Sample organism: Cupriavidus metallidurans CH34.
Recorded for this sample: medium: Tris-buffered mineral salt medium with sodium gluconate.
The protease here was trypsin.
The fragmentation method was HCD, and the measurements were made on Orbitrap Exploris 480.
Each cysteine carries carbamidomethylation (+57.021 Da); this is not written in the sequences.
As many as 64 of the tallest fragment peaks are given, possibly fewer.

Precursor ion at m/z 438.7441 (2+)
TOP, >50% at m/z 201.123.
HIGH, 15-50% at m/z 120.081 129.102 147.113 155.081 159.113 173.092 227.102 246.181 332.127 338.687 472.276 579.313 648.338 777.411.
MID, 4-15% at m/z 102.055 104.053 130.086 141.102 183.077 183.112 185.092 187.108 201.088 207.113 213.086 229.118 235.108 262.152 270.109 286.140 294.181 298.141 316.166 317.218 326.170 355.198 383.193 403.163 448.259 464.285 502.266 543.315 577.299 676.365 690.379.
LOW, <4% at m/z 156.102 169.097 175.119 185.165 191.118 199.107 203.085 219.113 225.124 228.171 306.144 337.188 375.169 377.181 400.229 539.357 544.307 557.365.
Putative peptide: VSFAPEVK
Estimated confidence: confident, 99%
PTMs: none
Chemical formula: C41H65N9O12
Monoisotopic mass: 875.4753 Da
Mass error: -1.8 ppm
Cleavages seen: 7 of 7
From protein: Extra-cytoplasmic Solute Receptor (bug, Q1LK65)
Measured neutral mass: 875.474 Da
Order not shown by the fragments: none
Labelled peaks: {"y4": 472.28, "imm(F)": 120.08, "y2": 246.18, "y1": 147.11, "a2": 159.11, "y7": 777.41, "y1-H2O": 129.10, "int PEV": 326.17, "y5": 543.32, "y1-NH3": 130.09, "y6": 690.38, "b2": 187.11, "imm(E)": 102.06, "b5": 502.27, "b3-H2O": 316.17, "b2-H2O": 169.10, "y2-H2O": 228.17, "int SFA": 306.14}
Another precursor seems to contribute: EAPDGLFK/2 at m/z 438.73, with b2 201.09, y2 294.18, b3 298.14, y4 464.29, y5 579.31, y6 676.37